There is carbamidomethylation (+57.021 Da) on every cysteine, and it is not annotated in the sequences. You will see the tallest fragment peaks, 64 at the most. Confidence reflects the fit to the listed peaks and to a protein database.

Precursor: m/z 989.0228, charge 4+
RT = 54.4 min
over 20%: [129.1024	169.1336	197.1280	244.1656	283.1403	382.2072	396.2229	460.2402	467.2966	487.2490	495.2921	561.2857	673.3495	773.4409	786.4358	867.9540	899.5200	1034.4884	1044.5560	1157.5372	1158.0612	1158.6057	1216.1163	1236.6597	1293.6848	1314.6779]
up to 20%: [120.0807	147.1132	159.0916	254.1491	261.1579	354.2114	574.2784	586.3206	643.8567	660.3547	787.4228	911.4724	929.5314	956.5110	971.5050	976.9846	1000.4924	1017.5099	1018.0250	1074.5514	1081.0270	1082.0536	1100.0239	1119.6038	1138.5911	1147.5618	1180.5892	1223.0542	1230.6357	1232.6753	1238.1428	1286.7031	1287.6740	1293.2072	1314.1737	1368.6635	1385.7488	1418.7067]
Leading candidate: VTAPPHFSPLYTFPIHIGGDPDAPVLTNVLLSVPEGGK
Confidence: fairly high, 90%
Modified residues: none; Monoisotopic mass: 3952.0775 Da; Intensity explained: 25%; Bonds covered: 11 of 37; Taxon: Bos taurus; Measured neutral mass: 3952.062 Da; Order taken from the database: V1-D20, P21-D22, P24-V25, L26-V29, P34-E35
Identified fragments: 487.2490 [y5] | 1216.1163 [b23²⁺] | 244.1656 [a3] | 129.1024 [y1-H2O] | 899.5200 [y9] | 1314.6779 [b25²⁺ M+1] | 673.3495 [y7] | 786.4358 [y8] | 586.3206 [y6] | 1180.5892 [b22²⁺] | 120.0807 [imm F] | 1074.5514 [b20²⁺] | 254.1491 [b3-H2O] | 147.1132 [y1] | 261.1579 [y3] | 1314.1737 [b25²⁺]
Likely co-fragmented peptide: VPGQLPVLEGEIFDSVKPGLSAFVDQPK, 3+, precursor 989.53. Ions: 197.1280 [b2] | 382.2072 [b4] | 495.2921 [b5] | 1119.6038 [b11] | 1286.7031 [y12]

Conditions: Origin (species): Bos taurus. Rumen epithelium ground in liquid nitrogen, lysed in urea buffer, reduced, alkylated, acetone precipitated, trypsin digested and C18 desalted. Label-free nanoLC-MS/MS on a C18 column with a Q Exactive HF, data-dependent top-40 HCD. Conditions of this sample: strain: Holstein; material: rumen epithelium. The protease used was trypsin. Note that the data were acquired on Q Exactive HF with HCD fragmentation.